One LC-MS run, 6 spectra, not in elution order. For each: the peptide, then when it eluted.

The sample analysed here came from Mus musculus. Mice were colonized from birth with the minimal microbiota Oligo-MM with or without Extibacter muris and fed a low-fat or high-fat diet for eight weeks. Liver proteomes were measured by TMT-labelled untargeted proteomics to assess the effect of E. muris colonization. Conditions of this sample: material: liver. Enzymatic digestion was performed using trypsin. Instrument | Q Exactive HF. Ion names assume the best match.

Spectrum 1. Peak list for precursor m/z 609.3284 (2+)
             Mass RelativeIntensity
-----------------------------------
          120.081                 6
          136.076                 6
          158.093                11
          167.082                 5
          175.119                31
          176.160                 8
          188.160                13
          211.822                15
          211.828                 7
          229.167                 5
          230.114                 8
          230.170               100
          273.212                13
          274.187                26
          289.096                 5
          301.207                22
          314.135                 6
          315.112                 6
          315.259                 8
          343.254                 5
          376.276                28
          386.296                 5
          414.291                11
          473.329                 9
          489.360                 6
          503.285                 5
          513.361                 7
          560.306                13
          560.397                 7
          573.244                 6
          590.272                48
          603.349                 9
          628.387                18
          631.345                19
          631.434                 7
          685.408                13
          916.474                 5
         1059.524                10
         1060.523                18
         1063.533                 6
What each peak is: 175.119 (y_1), 274.187 (y_2), 343.254 (b_1), 503.285 (b_2), 560.306 (b_3), 631.345 (b_4), 158.093 (y_1-NH3), 315.259 (a_1), 603.349 (a_4), 289.096 (int C(cam)GA), 314.135 (int PSE), 230.170 (intact tag)
Best hit: (tmt)-LC(cam)GAPSEVR
Assignment confidence: 95%
Probable second peptide in the scan: (tmt)-ALVDGPC(cam)TR, charge 2, m/z 609.33; its peaks: 414.291 (b_2), 513.361 (b_3), 590.272 (y_5), 628.387 (b_4), 685.408 (b_5)
Retention time: 42.4 min

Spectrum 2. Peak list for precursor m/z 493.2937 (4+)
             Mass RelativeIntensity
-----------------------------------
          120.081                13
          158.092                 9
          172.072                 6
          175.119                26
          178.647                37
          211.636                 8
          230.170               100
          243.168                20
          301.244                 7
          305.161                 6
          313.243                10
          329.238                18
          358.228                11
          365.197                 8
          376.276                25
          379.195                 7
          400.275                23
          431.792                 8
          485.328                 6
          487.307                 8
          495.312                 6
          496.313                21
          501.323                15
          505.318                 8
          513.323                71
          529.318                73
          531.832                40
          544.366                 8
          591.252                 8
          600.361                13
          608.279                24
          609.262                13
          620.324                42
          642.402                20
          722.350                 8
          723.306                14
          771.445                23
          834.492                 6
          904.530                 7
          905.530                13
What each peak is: 376.276 (y_1), 505.318 (y_2), 431.792 (y_3^2), 496.313 (y_4^2), 531.832 (y_5^2), 600.361 (y_6^2), 329.238 (b_1), 400.275 (b_2), 529.318 (b_3), 642.402 (b_4), 771.445 (b_5), 487.307 (y_2-H2O), 301.244 (a_1), 501.323 (a_3), 230.170 (intact tag)
Best hit: (tmt)-VAEIEHAEK(tmt)EK(tmt)
Assignment confidence: 99%
Retention time: 47.1 min

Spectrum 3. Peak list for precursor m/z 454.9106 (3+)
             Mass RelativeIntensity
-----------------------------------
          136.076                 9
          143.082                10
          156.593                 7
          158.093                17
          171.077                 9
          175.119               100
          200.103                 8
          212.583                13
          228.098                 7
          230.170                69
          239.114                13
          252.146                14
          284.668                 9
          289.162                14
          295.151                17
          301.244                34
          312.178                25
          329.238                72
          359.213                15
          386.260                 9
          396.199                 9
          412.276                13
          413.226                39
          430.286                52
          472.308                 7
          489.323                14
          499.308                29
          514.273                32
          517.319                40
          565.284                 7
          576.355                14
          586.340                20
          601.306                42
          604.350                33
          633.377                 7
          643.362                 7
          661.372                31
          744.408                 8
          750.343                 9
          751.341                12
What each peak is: 175.119 (y_1), 312.178 (y_2), 156.593 (y_2^2), 413.226 (y_3), 514.273 (y_4), 601.306 (y_5), 329.238 (b_1), 430.286 (b_2), 517.319 (b_3), 604.350 (b_4), 661.372 (b_5), 158.093 (y_1-NH3), 295.151 (y_2-NH3), 396.199 (y_3-NH3), 412.276 (b_2-H2O), 499.308 (b_3-H2O), 586.340 (b_4-H2O), 643.362 (b_5-H2O), 744.408 (b_6-H2O), 301.244 (a_1), 489.323 (a_3), 576.355 (a_4), 633.377 (a_5), 239.114 (int TH), 230.170 (intact tag)
Best hit: (tmt)-VTSSGTSTTHR
Assignment confidence: 99%
Retention time: 14.5 min

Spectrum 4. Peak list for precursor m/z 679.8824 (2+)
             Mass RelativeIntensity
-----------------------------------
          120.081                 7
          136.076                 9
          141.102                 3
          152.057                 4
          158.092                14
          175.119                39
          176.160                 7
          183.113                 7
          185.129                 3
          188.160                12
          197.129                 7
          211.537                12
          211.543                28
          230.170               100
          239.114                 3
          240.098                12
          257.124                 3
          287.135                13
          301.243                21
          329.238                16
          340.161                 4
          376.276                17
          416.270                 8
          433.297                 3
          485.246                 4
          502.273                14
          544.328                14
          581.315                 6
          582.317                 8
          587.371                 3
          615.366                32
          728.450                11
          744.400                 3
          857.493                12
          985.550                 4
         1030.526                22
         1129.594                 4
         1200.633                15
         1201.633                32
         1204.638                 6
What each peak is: 175.119 (y_1), 502.273 (y_4), 744.400 (y_6), 1030.526 (y_9), 329.238 (b_1), 416.270 (b_2), 544.328 (b_3), 615.366 (b_4), 728.450 (b_5), 857.493 (b_6), 985.550 (b_7), 158.092 (y_1-NH3), 485.246 (y_4-NH3), 301.243 (a_1), 587.371 (a_4), 287.135 (int SQA), 230.170 (intact tag)
Best hit: (tmt)-VSQALEQQAR
Assignment confidence: 99%
Retention time: 43.4 min

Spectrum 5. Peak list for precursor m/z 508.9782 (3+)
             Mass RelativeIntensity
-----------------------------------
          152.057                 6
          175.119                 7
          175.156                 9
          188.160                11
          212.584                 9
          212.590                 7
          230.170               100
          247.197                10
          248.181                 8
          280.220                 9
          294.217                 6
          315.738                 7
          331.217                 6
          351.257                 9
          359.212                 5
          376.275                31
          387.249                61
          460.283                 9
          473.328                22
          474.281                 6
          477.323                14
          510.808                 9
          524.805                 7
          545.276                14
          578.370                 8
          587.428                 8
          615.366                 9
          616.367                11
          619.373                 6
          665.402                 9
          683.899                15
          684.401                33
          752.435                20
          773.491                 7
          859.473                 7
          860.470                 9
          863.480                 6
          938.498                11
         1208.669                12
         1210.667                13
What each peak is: 376.275 (y_1), 477.323 (y_2), 578.370 (y_3), 665.402 (y_4), 752.435 (y_5), 938.498 (y_7), 587.428 (b_1), 294.217 (b_1^2), 773.491 (b_3), 387.249 (b_3^2), 474.281 (b_5^2), 524.805 (b_6^2), 230.170 (intact tag)
Best hit: (tmt)-K(tmt)ADSSTTK(tmt)
Assignment confidence: 99%
Retention time: 25.4 min

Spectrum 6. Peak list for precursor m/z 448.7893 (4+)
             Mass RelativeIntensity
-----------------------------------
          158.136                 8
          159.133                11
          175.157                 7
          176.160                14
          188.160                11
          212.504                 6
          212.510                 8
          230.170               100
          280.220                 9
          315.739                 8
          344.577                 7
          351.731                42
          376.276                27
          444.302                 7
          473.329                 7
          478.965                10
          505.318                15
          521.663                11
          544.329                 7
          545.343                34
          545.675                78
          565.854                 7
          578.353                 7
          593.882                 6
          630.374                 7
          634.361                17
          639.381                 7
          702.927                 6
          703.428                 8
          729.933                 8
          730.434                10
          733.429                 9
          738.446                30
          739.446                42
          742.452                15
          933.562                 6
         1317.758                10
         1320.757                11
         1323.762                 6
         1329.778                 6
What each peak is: 376.276 (y_1), 505.318 (y_2), 634.361 (y_3), 733.429 (y_4), 351.731 (b_2^2), 230.170 (intact tag)
Best hit: (tmt)-K(tmt)DK(tmt)VEEK(tmt)
Assignment confidence: 99%
Retention time: 37.0 min